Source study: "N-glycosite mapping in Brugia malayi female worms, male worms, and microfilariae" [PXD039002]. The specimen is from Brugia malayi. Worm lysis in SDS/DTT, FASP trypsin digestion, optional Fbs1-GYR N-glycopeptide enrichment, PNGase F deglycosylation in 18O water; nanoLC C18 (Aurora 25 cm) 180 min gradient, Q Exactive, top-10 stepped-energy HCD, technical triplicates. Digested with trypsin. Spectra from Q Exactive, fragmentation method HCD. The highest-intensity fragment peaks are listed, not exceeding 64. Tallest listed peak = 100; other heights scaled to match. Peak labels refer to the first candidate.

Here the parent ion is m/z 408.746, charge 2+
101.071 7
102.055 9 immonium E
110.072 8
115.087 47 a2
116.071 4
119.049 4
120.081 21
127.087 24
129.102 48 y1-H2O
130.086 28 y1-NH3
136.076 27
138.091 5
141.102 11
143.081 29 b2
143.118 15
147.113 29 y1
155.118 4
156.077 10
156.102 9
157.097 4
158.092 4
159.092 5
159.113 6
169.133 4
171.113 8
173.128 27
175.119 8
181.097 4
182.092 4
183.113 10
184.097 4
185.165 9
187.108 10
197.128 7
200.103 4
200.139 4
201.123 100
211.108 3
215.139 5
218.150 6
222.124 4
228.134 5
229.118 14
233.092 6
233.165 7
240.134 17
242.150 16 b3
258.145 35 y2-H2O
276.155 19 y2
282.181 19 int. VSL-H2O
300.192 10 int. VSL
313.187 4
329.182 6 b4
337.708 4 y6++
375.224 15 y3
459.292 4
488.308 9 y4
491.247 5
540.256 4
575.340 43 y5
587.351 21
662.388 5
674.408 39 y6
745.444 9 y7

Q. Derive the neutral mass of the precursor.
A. 815.477 Da, calculated as (m/z − 1.00728) × 2.

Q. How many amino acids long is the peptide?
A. A total of 8 residues.

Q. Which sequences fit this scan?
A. AAVSLVEK
Confidence: high, 99%

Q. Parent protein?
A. Adenine phosphoribosyltransferase (Bm13892, A0A0K0IZE9), residues 183 to 190.